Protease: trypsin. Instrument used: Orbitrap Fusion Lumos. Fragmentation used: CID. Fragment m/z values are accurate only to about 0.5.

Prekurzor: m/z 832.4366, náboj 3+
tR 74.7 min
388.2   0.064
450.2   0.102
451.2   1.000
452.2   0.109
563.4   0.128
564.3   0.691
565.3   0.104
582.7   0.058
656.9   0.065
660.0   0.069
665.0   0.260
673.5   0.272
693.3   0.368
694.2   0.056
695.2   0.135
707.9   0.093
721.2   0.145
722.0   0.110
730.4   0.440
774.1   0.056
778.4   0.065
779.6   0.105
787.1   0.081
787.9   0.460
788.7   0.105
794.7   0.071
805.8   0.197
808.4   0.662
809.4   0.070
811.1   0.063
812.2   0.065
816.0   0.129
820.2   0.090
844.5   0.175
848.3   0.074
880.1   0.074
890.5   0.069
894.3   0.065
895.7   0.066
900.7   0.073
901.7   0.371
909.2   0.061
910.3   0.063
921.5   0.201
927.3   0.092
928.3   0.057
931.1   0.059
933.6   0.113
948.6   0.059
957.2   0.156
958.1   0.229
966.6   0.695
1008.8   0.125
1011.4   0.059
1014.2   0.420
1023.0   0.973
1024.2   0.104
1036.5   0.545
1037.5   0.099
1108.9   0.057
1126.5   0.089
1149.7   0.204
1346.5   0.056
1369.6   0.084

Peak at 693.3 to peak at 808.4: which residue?
Difference 115.1, in line with aspartate (D) (residue mass 115.0).

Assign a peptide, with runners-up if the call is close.
MFDK(+304.21)NADGYIDLDELK(+304.21) (confident, 99%)

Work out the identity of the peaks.
451.2 is y1 | 452.2 is y1 M+1 | 564.3 is y2 | 565.3 is y2 M+1 | 656.9 is y8^2 | 665.0 is b9-H2O^2 | 693.3 is y3 | 694.2 is y3 M+1 | 721.2 is b10-H2O^2 | 730.4 is b10^2 | 778.4 is y11^2 | 787.9 is b11^2 | 808.4 is y4 | 809.4 is y4 M+1 | 844.5 is b12^2 | 901.7 is b13^2 | 921.5 is y5 | 966.6 is b14^2 | 1011.4 is b6 | 1023.0 is b15^2 | 1036.5 is y6 | 1037.5 is y6 M+1 | 1108.9 is y14^2 | 1126.5 is b7 | 1149.7 is y7 | 1346.5 is b9 | 1369.6 is y9

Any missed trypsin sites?
Missed cleavage count: 1; located after K4.